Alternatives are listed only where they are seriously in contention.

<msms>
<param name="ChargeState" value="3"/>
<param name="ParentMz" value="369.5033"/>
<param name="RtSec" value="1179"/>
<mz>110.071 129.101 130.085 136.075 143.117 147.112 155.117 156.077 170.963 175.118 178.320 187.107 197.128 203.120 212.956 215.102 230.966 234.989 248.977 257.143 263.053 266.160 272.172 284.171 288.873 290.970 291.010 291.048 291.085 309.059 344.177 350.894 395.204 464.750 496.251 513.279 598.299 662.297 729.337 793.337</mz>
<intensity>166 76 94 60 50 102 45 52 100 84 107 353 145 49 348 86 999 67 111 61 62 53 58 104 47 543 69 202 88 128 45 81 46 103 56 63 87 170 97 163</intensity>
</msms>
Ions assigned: a2 at 187.107, y6 at 662.297, immonium H at 110.071, y7 at 793.337, y2 at 284.171, y1 at 147.112, y7-CH4SO at 729.337, y1-NH3 at 130.085, b2 at 215.102, y1-H2O at 129.101, y2-H2O at 266.160
Candidate sequences:
* VDVMSM[Oxidation]SGHK	firm
Chemical formula: C44H75N13O16S2; Calculated monoisotopic mass: 1105.4896 Da; Mass error: -1.4 ppm; Share of listed intensity explained: 27%; Bond coverage: 5 of 9; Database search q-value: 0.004

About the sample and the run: The study's record names Yarrowia lipolytica and Rhodotorula toruloides. Sample conditions: strain: IFO0880; material: cells; method: label-free data-dependent acquisition, Orbitrap Fusion Lumos. Proteolysis: trypsin. Fragmentation = HCD.